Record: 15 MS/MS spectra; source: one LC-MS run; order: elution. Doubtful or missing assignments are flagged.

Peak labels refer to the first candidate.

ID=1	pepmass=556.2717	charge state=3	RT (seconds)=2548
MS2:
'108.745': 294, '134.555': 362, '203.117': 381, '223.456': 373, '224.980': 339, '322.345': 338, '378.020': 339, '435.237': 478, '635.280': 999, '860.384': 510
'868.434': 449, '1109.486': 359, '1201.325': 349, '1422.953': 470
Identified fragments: 635.280 is b5 | 860.384 is b7 | 435.237 is y3
What it could be:
* RYDEAPQDQKPYR isolated at M+1 (75%)
* anything else (25%)

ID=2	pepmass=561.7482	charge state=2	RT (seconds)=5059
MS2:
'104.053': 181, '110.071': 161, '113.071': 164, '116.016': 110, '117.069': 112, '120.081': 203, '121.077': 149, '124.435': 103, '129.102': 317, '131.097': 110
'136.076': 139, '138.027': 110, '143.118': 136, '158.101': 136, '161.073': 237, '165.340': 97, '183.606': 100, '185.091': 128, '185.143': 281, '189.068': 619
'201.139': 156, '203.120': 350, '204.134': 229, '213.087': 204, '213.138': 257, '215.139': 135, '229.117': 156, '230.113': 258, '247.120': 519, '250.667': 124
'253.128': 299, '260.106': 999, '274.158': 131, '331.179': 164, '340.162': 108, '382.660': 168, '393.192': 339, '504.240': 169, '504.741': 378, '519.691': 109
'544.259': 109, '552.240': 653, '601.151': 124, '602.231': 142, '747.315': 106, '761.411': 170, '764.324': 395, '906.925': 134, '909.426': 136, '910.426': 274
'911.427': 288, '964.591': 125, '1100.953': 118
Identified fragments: 260.106 is b3 | 552.240 is y5 | 189.068 is b2 | 764.324 is y7 | 253.128 is y2 | 161.073 is a2 | 104.053 is Imm-M | 382.660 is y7++ | 110.071 is Imm-H | 340.162 is y3
What it could be:
* GMAVPDPDSPH (99%)
Theoretical neutral mass: 1121.4812 Da

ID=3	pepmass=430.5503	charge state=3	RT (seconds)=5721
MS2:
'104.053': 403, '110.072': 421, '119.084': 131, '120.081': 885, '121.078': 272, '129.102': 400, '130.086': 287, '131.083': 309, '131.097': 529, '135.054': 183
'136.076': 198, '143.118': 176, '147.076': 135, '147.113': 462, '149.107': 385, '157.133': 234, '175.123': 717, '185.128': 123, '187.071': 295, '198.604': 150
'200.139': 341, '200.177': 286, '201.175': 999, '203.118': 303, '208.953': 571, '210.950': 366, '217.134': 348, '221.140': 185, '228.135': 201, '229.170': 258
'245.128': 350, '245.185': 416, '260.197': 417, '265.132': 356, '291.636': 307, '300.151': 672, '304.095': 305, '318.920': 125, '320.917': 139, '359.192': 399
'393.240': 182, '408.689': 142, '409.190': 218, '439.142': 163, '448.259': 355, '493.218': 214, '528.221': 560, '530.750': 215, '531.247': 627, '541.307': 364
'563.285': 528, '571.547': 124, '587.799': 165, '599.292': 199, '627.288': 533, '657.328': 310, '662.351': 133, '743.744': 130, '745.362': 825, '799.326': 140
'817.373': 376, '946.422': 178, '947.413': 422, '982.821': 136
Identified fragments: 120.081 is Imm-F | 528.221 is b5 | 627.288 is b6 | 563.285 is y5 | 147.113 is y1 | 110.072 is Imm-H | 260.197 is y2 | 104.053 is Imm-M | 129.102 is y1-H2O | 448.259 is y4 | 304.095 is int DGM | 130.086 is y1-NH3 | 599.292 is a6 | 662.351 is y6
What it could be:
* FGHGEVVDGMLK isolated at M+1 (99%)
Theoretical neutral mass: 1287.6282 Da; Protein: Acetyl-CoA C-acetyltransferase (LOC112281670, A0A7I4DJY1)

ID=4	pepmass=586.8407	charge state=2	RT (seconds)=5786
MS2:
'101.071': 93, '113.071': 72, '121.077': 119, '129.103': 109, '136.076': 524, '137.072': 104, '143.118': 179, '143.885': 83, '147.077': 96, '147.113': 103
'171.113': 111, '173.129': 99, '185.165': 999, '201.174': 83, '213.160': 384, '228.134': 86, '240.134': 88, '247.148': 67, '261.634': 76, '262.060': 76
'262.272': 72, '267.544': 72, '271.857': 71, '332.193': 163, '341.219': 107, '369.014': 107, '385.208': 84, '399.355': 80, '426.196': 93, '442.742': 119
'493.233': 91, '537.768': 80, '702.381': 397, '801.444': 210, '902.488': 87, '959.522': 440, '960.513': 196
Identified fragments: 185.165 is a2 | 959.522 is y10 | 702.381 is y7 | 213.160 is b2 | 801.444 is y8 | 143.118 is int LG-CO | 332.193 is y3 | 442.742 is y9-H2O++ | 171.113 is int LG | 129.103 is y1-H2O | 147.113 is y1 | 902.488 is y9 | 228.134 is int IN
What it could be:
* VLGTVGEAINAK isolated at M+1 (99%)
Theoretical neutral mass: 1170.6608 Da; Protein: Acetyl-coenzyme A synthetase (LOC112273450, A0A2K1IW44)

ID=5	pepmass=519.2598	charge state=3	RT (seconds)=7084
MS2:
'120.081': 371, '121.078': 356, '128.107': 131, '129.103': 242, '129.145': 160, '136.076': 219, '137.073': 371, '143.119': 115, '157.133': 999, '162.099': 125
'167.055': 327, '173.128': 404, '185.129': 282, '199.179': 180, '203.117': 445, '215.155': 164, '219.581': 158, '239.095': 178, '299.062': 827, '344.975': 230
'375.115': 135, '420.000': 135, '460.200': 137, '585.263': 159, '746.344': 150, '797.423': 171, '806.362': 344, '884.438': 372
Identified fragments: 157.133 is a2 | 884.438 is y8 | 185.129 is b2 | 129.103 is y1-H2O | 797.423 is y7 | 585.263 is y5 | 375.115 is int SDDG
What it could be:
* ALSDDGLSVLDHEGK (90%)
Theoretical neutral mass: 1554.7526 Da; Protein: Aminotransferase class I/classII large domain-containing protein (LOC112275594, A0A2K1L488)

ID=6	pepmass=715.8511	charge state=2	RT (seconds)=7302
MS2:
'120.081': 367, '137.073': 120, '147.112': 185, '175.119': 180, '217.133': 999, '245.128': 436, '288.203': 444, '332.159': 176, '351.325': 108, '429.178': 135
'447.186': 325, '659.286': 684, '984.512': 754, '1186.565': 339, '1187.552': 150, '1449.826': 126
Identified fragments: 217.133 is a2 | 984.512 is y8 | 288.203 is y2 | 245.128 is b2 | 120.081 is Imm-F | 1186.565 is y10 | 447.186 is b4 | 175.119 is y1 | 332.159 is b3 | 429.178 is b4-H2O
What it could be:
* PFSDPELQNDLR (90%)
Theoretical neutral mass: 1429.6838 Da; Protein: Uncharacterized protein (LOC112287550, A9SDD3)

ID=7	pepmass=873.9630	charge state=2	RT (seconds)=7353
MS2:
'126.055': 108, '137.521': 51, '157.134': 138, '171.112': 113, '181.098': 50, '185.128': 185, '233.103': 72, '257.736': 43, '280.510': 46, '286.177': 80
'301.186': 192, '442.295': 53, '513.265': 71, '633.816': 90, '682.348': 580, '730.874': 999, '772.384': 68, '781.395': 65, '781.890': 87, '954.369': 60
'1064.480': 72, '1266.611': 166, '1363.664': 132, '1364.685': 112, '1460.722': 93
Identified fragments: 730.874 is y14++ | 682.348 is y13++ | 301.186 is y3 | 185.128 is b2 | 1266.611 is y12 | 157.134 is a2 | 1363.664 is y13 | 1460.722 is y14 | 633.816 is y12++ | 781.890 is y15++ M+1 | 286.177 is b3 | 513.265 is y5 | 772.384 is y15-H2O++ | 781.395 is y15++
What it could be:
* AITPPPVNELNSPDGPK isolated at M+1 (90%)
Theoretical neutral mass: 1744.8996 Da; Protein: AB hydrolase-1 domain-containing protein (LOC112275599, A0A2K1IJM0)

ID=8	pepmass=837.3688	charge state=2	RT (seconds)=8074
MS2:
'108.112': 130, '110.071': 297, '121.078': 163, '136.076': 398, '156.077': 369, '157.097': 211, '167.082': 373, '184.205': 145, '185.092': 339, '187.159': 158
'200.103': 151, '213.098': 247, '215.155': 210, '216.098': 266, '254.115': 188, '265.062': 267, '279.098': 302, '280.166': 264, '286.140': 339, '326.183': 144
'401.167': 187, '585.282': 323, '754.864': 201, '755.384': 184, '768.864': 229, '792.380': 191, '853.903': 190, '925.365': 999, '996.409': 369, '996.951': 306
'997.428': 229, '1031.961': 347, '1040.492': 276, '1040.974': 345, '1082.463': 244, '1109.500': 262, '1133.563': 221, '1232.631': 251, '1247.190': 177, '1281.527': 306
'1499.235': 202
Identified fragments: 925.365 is y7 | 136.076 is Imm-Y | 996.409 is y8 | 286.140 is int DIG | 1281.527 is y11 | 279.098 is b2 | 1109.500 is y9 | 401.167 is int DIGD
What it could be:
* YDIGDLAPNC(+57.02)DEYK isolated at M+1 (85%)
* anything else (15%)
Theoretical neutral mass: 1671.7087 Da; Protein: Alpha-amylase (LOC112290588, A0A2K1JML3)

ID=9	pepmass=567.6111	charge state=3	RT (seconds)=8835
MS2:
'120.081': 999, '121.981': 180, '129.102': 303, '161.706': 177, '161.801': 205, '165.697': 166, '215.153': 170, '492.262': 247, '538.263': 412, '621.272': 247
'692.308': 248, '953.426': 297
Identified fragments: 120.081 is Imm-F | 538.263 is b4 | 129.102 is y1-H2O | 953.426 is y8 | 692.308 is y6 | 621.272 is y5
What it could be:
* KFFDPLNFADTEEK (90%)
Theoretical neutral mass: 1699.8094 Da; Protein: Chlorophyll a-b binding protein, chloroplastic (LOC112281442, A9U3M1)

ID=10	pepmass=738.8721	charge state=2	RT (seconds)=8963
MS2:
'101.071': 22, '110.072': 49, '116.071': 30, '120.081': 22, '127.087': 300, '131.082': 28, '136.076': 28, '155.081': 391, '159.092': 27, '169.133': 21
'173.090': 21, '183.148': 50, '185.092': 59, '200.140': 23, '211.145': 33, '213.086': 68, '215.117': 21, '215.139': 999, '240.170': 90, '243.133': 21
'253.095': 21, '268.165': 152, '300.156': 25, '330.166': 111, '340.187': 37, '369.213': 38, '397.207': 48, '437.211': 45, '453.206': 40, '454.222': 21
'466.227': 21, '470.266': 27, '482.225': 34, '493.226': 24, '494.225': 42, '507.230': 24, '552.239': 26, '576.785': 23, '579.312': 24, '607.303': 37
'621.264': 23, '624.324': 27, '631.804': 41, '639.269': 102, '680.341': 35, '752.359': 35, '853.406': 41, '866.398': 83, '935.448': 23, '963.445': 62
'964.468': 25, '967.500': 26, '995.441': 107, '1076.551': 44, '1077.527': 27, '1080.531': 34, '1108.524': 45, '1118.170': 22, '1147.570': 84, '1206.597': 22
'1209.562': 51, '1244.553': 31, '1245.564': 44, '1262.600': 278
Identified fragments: 215.139 is y2 | 155.081 is b2 | 127.087 is a2 | 1262.600 is b12 | 268.165 is b3 | 330.166 is y3 | 240.170 is a3 | 1147.570 is b11 | 213.086 is int DP | 963.445 is b9 | 185.092 is int DP-CO | 1209.562 is y11 | 183.148 is int PL-CO | 110.072 is Imm-H | 397.207 is b4 | 437.211 is int DHLA | 1245.564 is b12-NH3 | 494.225 is b5-NH3 | 853.406 is y8 | 631.804 is b12++ | 453.206 is int LSDH | 369.213 is a4 | 607.303 is b6-NH3 | 340.187 is int PLE | 482.225 is b9++ | 1080.531 is y10 | 211.145 is int PL | 300.156 is int LAD | 253.095 is int DH | 243.133 is int LE
What it could be:
* GPLENLSDHLADPV (99%)
Theoretical neutral mass: 1475.7256 Da; Protein: Chlorophyll a-b binding protein, chloroplastic (LOC112290542, A9S6S7)

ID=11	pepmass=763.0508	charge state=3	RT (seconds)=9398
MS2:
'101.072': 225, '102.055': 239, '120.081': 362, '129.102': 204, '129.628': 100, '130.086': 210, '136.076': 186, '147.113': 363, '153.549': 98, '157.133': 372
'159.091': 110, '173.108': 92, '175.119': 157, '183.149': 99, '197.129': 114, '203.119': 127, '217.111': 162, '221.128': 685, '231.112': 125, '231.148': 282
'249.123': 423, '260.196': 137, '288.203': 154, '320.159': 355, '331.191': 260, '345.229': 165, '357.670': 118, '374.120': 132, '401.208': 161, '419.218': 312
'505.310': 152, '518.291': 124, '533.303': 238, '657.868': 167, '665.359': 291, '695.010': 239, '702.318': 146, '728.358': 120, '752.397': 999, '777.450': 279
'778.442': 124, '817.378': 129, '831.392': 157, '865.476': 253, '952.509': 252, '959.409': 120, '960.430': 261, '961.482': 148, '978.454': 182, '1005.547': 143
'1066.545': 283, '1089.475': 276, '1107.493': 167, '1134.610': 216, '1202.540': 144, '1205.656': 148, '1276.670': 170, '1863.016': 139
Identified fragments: 752.397 is y6 | 120.081 is Imm-F | 665.359 is y5 | 1066.545 is y9 | 1089.475 is b10-H2O | 960.430 is b9-H2O | 865.476 is y7 | 952.509 is y8 | 102.055 is a1 | 978.454 is b9 | 1107.493 is b10 | 175.119 is y1 | 831.392 is b8-H2O | 288.203 is y2 | 702.318 is b13-H2O++ | 374.120 is int DEE | 518.291 is y4
What it could be:
* EPLGHLSDEELNSLSFTELR isolated at M+1 (99%)
Theoretical neutral mass: 2285.1176 Da; Protein: FAD-binding PCMH-type domain-containing protein (LOC112290963, A0A2K1JIL7)

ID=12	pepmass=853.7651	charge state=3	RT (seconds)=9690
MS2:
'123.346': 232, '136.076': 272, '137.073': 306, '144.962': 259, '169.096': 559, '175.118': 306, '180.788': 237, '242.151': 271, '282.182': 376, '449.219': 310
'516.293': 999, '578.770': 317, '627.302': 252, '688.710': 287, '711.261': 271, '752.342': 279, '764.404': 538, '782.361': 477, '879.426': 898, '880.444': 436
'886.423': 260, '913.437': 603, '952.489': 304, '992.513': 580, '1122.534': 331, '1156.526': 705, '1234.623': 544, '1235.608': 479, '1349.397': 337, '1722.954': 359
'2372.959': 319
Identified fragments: 516.293 is y4 | 879.426 is y7 | 1156.526 is b10 | 913.437 is b8 | 992.513 is y8 | 169.096 is int PA | 1234.623 is y10 | 764.404 is y6 | 782.361 is b7-H2O | 282.182 is int PAI | 578.770 is b10++ | 175.118 is y1 | 136.076 is Imm-Y | 242.151 is b2 | 627.302 is b11++
What it could be:
* IQYHSNGLDQPAIEIDFTPPFR isolated at M+1 (90%)
Theoretical neutral mass: 2557.2601 Da

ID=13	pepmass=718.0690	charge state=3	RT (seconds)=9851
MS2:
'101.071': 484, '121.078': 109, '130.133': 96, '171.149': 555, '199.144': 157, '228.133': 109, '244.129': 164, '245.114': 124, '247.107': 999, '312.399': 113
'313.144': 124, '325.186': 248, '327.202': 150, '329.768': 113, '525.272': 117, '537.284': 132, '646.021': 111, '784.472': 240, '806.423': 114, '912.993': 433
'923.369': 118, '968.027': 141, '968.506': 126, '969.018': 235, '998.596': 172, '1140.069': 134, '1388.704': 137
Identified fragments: 171.149 is a2 | 101.071 is Imm-Q | 912.993 is y16++ | 325.186 is int VQP | 784.472 is y7 | 998.596 is y9 | 199.144 is b2 | 327.202 is b3 | 968.027 is y17-H2O++ | 968.506 is y17-NH3++ | 806.423 is y14-NH3++
What it could be:
* VVQPVQLEMETLGDIVRPK isolated at M+1 (60%)
* anything else (40%)

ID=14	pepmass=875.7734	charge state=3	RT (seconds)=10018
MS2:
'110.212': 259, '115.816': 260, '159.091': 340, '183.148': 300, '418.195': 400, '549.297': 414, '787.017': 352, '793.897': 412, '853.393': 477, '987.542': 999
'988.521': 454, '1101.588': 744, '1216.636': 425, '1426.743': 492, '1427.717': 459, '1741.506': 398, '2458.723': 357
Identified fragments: 987.542 is y9 | 1101.588 is y10 | 1426.743 is y13 | 853.393 is b8 | 1216.636 is y11 | 549.297 is y5 | 793.897 is y14++ | 418.195 is b8-H2O++ | 159.091 is Imm-W
What it could be:
* GHSNWVTAIAC(+57.02)PLDNPDLILSSSR isolated at M+2 (90%)
Theoretical neutral mass: 2622.2860 Da

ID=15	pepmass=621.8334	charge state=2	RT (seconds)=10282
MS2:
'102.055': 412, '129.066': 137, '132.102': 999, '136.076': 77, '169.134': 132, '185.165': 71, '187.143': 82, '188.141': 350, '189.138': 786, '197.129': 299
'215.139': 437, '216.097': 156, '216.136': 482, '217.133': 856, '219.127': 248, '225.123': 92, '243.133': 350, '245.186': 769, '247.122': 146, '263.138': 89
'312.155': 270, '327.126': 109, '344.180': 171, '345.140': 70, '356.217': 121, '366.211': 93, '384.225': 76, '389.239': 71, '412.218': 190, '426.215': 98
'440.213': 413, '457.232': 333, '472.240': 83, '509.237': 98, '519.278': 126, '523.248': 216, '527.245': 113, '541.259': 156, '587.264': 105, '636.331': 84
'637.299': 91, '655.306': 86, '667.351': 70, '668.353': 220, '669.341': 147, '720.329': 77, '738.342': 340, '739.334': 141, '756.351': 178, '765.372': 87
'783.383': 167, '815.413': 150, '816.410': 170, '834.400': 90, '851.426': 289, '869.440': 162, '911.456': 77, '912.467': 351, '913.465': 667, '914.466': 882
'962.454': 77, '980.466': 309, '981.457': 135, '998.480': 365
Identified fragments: 132.102 is y1 | 245.186 is y2 | 440.213 is int PVDQ | 102.055 is Imm-E | 998.480 is b10 | 738.342 is b8-H2O | 980.466 is b10-H2O | 851.426 is b9-H2O | 312.155 is int PVD | 412.218 is b5 | 756.351 is b8 | 344.180 is int TIE | 869.440 is b9 | 541.259 is int PVDQT | 216.097 is b3 | 129.066 is b2 | 981.457 is b10-NH3 | 356.217 is y3-H2O | 527.245 is b6 | 509.237 is b6-H2O | 637.299 is b7-H2O | 655.306 is b7 | 472.240 is int QTIE | 384.225 is a5 | 345.140 is int DQT
What it could be:
* AGSPVDQTIELL (99%)
Theoretical neutral mass: 1241.6503 Da

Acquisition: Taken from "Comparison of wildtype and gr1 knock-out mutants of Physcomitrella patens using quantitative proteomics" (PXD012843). The sample was prepared from Physcomitrium patens. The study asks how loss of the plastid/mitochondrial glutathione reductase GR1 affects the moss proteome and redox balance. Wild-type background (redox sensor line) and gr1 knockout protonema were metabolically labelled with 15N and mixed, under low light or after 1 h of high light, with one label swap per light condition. 15N metabolic labelling of protonema, mill homogenisation, SDS extraction, FASP tryptic digestion; nanoLC C18 50 cm gradient on Q Exactive Plus, positive mode, top-12 HCD data-dependent acquisition. Sample conditions: material: protonema; treatment: high light; time: 1 h; mixed genotypes: wild type background (plastid roGFP2 sensor line) and gr1 knockout. The enzyme used for digestion was trypsin. Peptide fragmentation: HCD.